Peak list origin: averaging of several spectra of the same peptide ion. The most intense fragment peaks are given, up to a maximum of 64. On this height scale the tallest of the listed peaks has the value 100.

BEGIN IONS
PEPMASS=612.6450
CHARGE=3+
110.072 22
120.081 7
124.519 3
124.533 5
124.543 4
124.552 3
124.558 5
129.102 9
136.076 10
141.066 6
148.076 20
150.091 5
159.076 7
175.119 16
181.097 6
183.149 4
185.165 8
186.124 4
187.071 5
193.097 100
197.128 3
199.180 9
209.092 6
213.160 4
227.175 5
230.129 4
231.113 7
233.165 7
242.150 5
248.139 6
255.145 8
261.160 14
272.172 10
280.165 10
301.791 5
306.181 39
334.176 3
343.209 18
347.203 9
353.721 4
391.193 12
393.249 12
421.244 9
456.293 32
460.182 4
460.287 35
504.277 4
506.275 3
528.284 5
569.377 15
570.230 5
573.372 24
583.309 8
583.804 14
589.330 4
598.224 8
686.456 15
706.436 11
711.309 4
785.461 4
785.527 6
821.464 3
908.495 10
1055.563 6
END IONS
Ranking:
1) APKY[+79.9663]IQFSDHIIAPR, 99%
Formula: C82H127N22O24P | Calculated mass: 1834.9131 Da | Intensity explained: 31% | Residues the ladder does not order: A1-Q6
Assigned peaks: 175.119 is y1, 272.172 is y2, 343.209 is y3, 456.293 is y4, 569.377 is y5, 706.436 is y6, 353.721 is y6^2+, 821.464 is y7, 908.495 is y8, 1055.563 is y9, 528.284 is y9^2+, 255.145 is y2-NH3, 583.309 is y10-H2O^2+, 583.804 is y10-NH3^2+, 280.165 is b3-NH3, 110.072 is immonium H, 120.081 is immonium F, 136.076 is immonium Y

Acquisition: The origin of the sample is Escherichia coli. For these spectra the fragmentation method was HCD.